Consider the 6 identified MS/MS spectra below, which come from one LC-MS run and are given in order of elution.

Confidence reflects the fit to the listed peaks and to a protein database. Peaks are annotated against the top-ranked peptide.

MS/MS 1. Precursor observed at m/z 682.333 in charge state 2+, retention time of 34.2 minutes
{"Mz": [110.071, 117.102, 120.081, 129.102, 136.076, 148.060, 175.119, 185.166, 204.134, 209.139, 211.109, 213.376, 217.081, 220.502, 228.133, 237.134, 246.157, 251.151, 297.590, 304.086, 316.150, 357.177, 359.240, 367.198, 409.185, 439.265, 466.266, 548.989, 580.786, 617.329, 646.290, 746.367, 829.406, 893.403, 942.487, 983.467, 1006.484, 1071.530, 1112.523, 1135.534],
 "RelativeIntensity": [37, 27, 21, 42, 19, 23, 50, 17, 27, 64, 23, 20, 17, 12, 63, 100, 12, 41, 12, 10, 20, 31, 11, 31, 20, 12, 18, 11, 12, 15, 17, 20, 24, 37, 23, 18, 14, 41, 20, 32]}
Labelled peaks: 175.119 y1; 246.157 y2; 359.240 y3; 617.329 y5; 746.367 y6; 893.403 y7; 1006.484 y8; 1135.534 y9; 228.133 b2; 357.177 b3; 829.406 y7-CH4SO; 942.487 y8-CH4SO; 1071.530 y9-CH4SO; 211.109 b2-NH3
Candidate sequences:
#1 VQEIM[+15.9949]EEELAR with an M+1 precursor (high)
PTMs: oxidation on M5
Residues whose order the peaks leave open: V1-Q2

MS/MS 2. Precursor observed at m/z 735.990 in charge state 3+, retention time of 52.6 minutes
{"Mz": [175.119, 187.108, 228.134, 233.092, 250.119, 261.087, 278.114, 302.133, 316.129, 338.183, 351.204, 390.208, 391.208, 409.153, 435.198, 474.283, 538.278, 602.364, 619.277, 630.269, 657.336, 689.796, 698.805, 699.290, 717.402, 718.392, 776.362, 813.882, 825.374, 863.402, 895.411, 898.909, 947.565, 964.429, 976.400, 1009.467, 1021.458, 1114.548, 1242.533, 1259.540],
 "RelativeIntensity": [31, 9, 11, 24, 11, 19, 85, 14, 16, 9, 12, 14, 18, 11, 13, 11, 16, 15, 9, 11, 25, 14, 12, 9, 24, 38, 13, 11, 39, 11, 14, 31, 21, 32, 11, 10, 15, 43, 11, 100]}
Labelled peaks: 175.119 y1; 390.208 y3; 619.277 y5; 976.400 y8; 1259.540 y10; 630.269 y10 2+; 698.805 y11 2+; 825.374 y14 2+; 898.909 y15 2+; 964.429 y16 2+; 1021.458 y17 2+; 278.114 b2; 409.153 b3; 1242.533 y10-NH3; 689.796 y11-H2O 2+; 261.087 b2-NH3; 250.119 a2; 391.208 internal GPVH
Candidate sequences:
#1 YNMFGPVHPWNNENDNTR with an M+1 precursor (high)
PTMs: none
Residues whose order the peaks leave open: G5-V7, P9-W10, N11-E13, N14-D15, N16-T17

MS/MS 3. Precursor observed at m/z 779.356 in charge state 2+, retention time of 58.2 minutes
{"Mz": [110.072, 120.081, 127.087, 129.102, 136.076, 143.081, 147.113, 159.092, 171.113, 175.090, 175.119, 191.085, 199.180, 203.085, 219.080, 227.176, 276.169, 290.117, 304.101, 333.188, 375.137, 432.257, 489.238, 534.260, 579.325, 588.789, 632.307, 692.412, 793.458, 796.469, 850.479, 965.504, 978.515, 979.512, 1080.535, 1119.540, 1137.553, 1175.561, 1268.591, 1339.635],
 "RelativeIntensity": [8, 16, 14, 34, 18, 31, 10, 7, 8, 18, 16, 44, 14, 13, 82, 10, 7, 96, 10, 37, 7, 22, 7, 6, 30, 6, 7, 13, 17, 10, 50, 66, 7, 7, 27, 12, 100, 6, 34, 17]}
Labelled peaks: 175.119 y1; 276.169 y2; 333.188 y3; 432.257 y4; 579.325 y5; 692.412 y6; 793.458 y7; 850.479 y8; 965.504 y9; 1080.535 y10; 1137.553 y11; 1268.591 y12; 1339.635 y13; 219.080 b2; 290.117 b3; 1119.540 y11-H2O; 191.085 a2; 175.090 internal MA-CO; 203.085 internal MA; 375.137 internal AMGD; 120.081 Imm-F
Candidate sequences:
#1 SMAMGDN[+0.9840]GTLFVGTR (high)
PTMs: deamidation on N7
Residues whose order the peaks leave open: S1-M2

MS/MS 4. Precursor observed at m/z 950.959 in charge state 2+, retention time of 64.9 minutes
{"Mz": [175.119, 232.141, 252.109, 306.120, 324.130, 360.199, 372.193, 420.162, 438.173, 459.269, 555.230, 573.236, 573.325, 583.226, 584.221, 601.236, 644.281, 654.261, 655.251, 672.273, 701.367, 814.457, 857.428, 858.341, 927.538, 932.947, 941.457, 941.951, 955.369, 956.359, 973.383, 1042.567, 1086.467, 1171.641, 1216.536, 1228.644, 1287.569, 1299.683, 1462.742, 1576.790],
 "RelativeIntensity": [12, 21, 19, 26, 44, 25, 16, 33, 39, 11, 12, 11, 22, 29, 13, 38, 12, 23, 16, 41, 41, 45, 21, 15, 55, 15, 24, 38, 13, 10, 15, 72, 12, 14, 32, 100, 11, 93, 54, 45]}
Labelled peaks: 175.119 y1; 232.141 y2; 360.199 y3; 459.269 y4; 701.367 y6; 814.457 y7; 927.538 y8; 1042.567 y9; 1228.644 y10; 1299.683 y11; 1462.742 y12; 1576.790 y13; 857.428 y14 2+; 324.130 b3; 438.173 b4; 601.236 b5; 672.273 b6; 973.383 b8; 1086.467 b9; 306.120 b3-H2O; 420.162 b4-H2O; 583.226 b5-H2O; 654.261 b6-H2O; 655.251 b6-NH3; 955.369 b8-H2O; 956.359 b8-NH3; 644.281 a6; 941.457 prec-H2O 2+; 941.951 prec-NH3 2+; 252.109 internal HN
Candidate sequences:
#1 EGHNYAWDILQNVQGR with an M+1 precursor (high)
PTMs: none
Residues whose order the peaks leave open: E1-G2, Q11-N12

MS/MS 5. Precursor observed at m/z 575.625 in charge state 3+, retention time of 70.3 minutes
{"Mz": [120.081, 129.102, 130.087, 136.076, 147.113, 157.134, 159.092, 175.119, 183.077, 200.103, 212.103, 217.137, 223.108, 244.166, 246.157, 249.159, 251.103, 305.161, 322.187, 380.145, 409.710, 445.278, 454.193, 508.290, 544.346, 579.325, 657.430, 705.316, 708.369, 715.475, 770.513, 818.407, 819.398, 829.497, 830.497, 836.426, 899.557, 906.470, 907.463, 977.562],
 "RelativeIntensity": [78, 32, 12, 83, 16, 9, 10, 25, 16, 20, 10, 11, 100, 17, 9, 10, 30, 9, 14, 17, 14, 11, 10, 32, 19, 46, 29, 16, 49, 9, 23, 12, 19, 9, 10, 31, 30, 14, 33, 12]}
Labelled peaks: 175.119 y1; 322.187 y2; 508.290 y4; 579.325 y5; 708.369 y6; 836.426 y7; 907.463 y8; 200.103 b2; 705.316 b7; 818.407 b8; 305.161 y2-NH3; 819.398 y7-NH3; 409.710 y7-H2O 2+; 183.077 b2-NH3; 120.081 Imm-F; 136.076 Imm-Y
Candidate sequences:
#1 AQN[+0.9840]GIGYLAQEASVFR (fairly high)
PTMs: deamidation on N3
Residues whose order the peaks leave open: A1-Q2, N3-Y7, S13-V14

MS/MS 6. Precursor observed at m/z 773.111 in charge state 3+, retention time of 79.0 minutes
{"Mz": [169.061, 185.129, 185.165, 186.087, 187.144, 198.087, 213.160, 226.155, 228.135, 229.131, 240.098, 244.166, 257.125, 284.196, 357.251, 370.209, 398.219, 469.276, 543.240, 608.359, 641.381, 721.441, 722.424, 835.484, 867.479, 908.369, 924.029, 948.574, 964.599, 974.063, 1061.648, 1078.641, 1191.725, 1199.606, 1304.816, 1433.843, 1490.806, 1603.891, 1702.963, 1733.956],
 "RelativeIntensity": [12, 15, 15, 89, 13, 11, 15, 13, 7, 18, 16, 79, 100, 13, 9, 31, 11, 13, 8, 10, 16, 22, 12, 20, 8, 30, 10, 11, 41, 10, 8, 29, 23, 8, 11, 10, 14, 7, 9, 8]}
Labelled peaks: 244.166 y2; 357.251 y3; 641.381 y5; 964.599 y8; 1078.641 y9; 1191.725 y10; 1304.816 y11; 1433.843 y12; 1733.956 y15; 867.479 y15 2+; 924.029 y16 2+; 186.087 b2; 257.125 b3; 370.209 b4; 469.276 b5; 226.155 y2-H2O; 169.061 b2-NH3; 240.098 b3-NH3; 229.131 a3; 185.129 internal AI; 185.165 internal IV-CO; 213.160 internal IV; 228.135 internal LN; 284.196 internal AIV; 398.219 internal LHF; 608.359 internal PLLHF; 721.441 internal PLLHFI
Candidate sequences:
#1 NAAIVLGNEELLNPLLHFIPK with an M+2 precursor (high)
PTMs: none
Residues whose order the peaks leave open: N1-A2, G7-E9, P14-L16, H17-F18, P20-K21

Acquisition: Biological source: Maribacter sp. MAR_2009_72. Recorded for this sample: strain: MAR_2009_72 (DSM 29384); material: cells; medium: HaHa_100V with 0.3 g/L casamino acids; treatment: galactose; dose: 2 g/L; time: harvest at OD600 0.25. Digestion was done with trypsin. The measurements used Q Exactive HF as the mass spectrometer and HCD for fragmentation.